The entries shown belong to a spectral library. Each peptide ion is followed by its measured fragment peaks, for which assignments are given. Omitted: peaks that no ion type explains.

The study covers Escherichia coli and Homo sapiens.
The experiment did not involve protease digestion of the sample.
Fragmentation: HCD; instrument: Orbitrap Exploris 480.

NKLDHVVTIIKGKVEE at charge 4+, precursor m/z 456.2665
(110.071, 48) imm(H)
(130.050, 34) y1-H2O
(148.061, 58) y1
(186.124, 22) internal KG
(201.124, 14) internal VT
(226.120, 13) b2-NH3
(229.119, 14) internal LD
(242.186, 13) internal KL
(259.092, 28) y2-H2O
(285.192, 14) internal GKV
(304.662, 23) b5^2
(345.196, 17) y6^2
(354.196, 19) b6^2
(403.731, 22) b7^2
(413.286, 12) internal KGKV
(414.238, 13) internal GKVE
(445.249, 45) b8-H2O^2
(451.274, 12) y12^3
(452.010, 28) precursor-NH3^4
(452.261, 33) precursor-NH3^4+i
(454.252, 34) b8^2
(471.255, 12) b4
(504.260, 20) y4
(508.805, 27) y9^2
(527.307, 27) y14^3
(558.334, 35) y10^2
(561.289, 83) y5
(607.870, 13) y11^2
(608.309, 58) b5
(676.402, 13) y12^2
(689.383, 100) y6
(802.464, 42) y7
(889.497, 20) b8-H2O
(907.510, 20) b8
(1016.597, 27) y9
Probability correct: 0.98

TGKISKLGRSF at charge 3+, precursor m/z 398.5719
(120.081, 30) imm(F)
(131.082, 10) a2
(143.118, 12) internal LG-CO
(159.077, 12) b2
(171.113, 6) internal LG
(186.124, 29) internal GK
(201.123, 4) internal IS
(216.134, 13) internal SK
(269.162, 5) b3-H2O
(287.172, 9) b3
(290.166, 7) y5^2
(308.196, 5) b6^2
(327.213, 5) internal LGR
(329.220, 5) internal KIS
(354.215, 7) y6^2
(355.733, 5) b7-H2O^2
(364.736, 6) b7^2
(364.888, 11) y10^3
(382.246, 10) b4-H2O
(384.244, 5) b8-H2O^2
(386.243, 7) internal GKIS
(392.569, 13) precursor-H2O^3
(400.254, 12) b4
(454.274, 20) y8^2
(457.316, 4) internal KISK
(466.241, 100) y4
(469.279, 5) b5-H2O
(487.293, 9) b5
(518.320, 22) y9^2
(537.829, 5) y10-H2O^2
(538.323, 5) y10-NH3^2
(546.830, 38) y10^2
(579.325, 96) y5
(615.383, 6) b6
(707.422, 12) y6
(776.443, 5) y7-H2O
(777.430, 5) y7-NH3
(794.452, 44) y7
(907.537, 14) y8
Probability correct: 0.99

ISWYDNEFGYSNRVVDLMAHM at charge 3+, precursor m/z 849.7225
(110.071, 50) imm(H)
(120.081, 18) imm(F)
(136.076, 22) imm(Y)
(159.092, 100) imm(W)
(173.129, 18) a2
(201.124, 14) b2
(209.104, 7) internal AH
(246.124, 12) internal SW-CO
(256.108, 3) internal SW-H2O
(269.108, 4) y2-H2O
(274.119, 15) internal SW
(287.118, 46) y2
(358.155, 17) y3
(369.193, 17) b3-H2O
(387.204, 3) b3
(489.196, 6) y4
(602.277, 12) y5
(636.814, 4) y11^2
(717.301, 7) y6
(718.335, 4) y12^2
(746.857, 10) y13^2
(816.374, 4) y7
(820.389, 13) y14^2
(884.909, 5) y15^2
(885.418, 6) y15^2+i
(941.937, 12) y16^2
(942.434, 15) y16^2+i
(990.940, 5) y17-NH3^2
(999.448, 27) y17^2
(1072.472, 6) y18-NH3^2
(1080.987, 28) y18^2
(1174.017, 8) y19^2
(1209.024, 3) y20-NH3^2
(1217.538, 11) y20^2
(1492.711, 3) y13
Probability correct: 0.99